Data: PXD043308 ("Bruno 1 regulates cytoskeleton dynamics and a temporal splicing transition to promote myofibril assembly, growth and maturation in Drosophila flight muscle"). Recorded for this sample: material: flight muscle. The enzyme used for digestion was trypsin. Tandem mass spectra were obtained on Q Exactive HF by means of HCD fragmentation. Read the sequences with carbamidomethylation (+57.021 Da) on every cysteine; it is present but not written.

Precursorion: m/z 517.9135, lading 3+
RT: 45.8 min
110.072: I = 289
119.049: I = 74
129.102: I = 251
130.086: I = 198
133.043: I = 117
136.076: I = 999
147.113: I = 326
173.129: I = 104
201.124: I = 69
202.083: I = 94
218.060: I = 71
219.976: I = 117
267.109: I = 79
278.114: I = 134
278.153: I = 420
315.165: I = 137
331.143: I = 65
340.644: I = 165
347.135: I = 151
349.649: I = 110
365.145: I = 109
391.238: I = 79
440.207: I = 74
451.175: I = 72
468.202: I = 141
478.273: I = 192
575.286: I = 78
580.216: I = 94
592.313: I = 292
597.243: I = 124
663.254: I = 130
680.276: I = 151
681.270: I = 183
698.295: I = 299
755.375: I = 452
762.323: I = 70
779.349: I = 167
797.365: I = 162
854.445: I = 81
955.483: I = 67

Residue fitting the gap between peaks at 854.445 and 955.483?
Observed difference: 101.038. Matching residue: threonine (T). Residue mass: 101.048.

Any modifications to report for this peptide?
None.

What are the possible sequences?
CGIHETVYNSIMK
Conf.: confident, 99%

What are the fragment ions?
136.076 -> immonium Y, 755.375 -> y6+, 278.153 -> y2+, 147.113 -> y1+, 698.295 -> b6+, 592.313 -> y5+, 110.072 -> immonium H, 129.102 -> y1-H2O+, 130.086 -> y1-NH3+, 478.273 -> y4+, 779.349 -> b7-H2O+, 340.644 -> b6-H2O++, 797.365 -> b7+, 347.135 -> YNS-H2O internal, 680.276 -> b6-H2O+, 468.202 -> b4+, 315.165 -> NSI internal, 278.114 -> YN internal, 597.243 -> b5+, 133.043 -> a1+, 349.649 -> b6++, 365.145 -> YNS internal, 173.129 -> TV-CO internal, 202.083 -> NS internal, 854.445 -> y7+, 391.238 -> y3+, 267.109 -> HE internal, 575.286 -> y5-NH3+, 440.207 -> a4+, 218.060 -> b2+, 201.124 -> TV internal, 955.483 -> y8+, 331.143 -> b3+

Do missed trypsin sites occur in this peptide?
No, none.